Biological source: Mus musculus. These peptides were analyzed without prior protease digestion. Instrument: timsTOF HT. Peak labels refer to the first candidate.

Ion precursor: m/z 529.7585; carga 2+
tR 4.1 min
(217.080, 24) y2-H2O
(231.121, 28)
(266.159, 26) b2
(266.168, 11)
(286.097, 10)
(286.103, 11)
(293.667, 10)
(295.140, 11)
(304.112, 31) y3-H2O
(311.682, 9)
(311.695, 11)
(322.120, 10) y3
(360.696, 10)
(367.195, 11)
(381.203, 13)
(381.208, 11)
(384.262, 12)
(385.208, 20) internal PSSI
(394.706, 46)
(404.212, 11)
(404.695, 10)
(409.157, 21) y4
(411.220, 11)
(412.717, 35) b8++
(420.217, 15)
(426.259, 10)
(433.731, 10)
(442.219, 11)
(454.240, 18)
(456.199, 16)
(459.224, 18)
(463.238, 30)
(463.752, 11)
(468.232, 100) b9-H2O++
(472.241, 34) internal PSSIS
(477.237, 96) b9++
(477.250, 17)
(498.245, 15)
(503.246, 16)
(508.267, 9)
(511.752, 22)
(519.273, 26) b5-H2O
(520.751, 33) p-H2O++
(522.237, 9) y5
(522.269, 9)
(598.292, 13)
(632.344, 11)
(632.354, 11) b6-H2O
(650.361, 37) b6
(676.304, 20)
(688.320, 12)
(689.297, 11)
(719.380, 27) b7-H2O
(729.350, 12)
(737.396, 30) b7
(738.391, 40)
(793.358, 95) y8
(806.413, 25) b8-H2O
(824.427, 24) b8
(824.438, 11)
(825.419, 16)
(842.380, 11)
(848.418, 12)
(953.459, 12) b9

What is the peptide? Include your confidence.
KHPSSISSES
Estimated confidence: confident, 99%

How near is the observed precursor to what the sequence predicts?
By calculation the m/z is 529.7593, which means an error of -1.5 ppm.

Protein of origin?
Seminal vesicle secretory protein 5 (Svs5, P30933), residues 69 to 78.